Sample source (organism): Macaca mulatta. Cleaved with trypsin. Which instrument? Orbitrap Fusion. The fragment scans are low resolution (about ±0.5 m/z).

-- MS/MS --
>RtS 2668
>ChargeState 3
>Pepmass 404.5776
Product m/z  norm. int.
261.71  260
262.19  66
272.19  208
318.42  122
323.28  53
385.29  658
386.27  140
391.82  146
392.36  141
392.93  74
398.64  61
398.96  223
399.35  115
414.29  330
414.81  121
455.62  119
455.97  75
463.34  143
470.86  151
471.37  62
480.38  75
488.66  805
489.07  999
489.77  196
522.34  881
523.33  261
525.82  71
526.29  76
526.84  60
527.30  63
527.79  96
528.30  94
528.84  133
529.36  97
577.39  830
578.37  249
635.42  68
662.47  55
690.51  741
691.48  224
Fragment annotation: 261.71 is y(4)(2+) | 272.19 is y(2) | 318.42 is y(5)(2+) | 385.29 is y(3) | 386.27 is y(3) isotope | 392.36 is b(1) | 398.96 is precursor-H2O(3+) | 414.29 is b(5)(2+) | 463.34 is b(2) | 470.86 is b(6)(2+) | 522.34 is y(4) | 523.33 is y(4) isotope | 577.39 is b(3) | 578.37 is b(3) isotope | 635.42 is y(5) | 690.51 is b(4) | 691.48 is b(4) isotope
Best candidate: [TMTpro]-SANLHLPR, confident
Modifications: a TMTpro tag on the N-terminus | Theoretical neutral mass: 1210.7107 Da | Bond coverage: 6 of 7 | Precursor neutral mass: 1210.711 Da